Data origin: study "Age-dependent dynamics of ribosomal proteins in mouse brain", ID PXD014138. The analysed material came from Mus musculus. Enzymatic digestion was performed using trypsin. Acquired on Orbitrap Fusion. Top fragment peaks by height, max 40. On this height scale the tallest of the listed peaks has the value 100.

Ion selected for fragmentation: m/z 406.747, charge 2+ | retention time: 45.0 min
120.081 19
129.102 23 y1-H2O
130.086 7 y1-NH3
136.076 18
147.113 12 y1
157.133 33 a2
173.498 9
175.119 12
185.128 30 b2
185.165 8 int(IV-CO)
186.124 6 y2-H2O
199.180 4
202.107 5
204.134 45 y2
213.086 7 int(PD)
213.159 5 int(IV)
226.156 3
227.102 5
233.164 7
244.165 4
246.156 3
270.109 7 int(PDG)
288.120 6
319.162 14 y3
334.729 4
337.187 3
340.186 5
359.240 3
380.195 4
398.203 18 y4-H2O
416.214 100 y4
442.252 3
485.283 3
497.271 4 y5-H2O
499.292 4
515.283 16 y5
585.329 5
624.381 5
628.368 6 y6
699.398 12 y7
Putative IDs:
1) IAIVPDGK (99%)
PTMs: none; Elemental formula: C37H65N9O11; Calculated mass: 811.4804 Da; Intensity explained: 73%; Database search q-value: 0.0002; Precursor neutral mass: 811.479 Da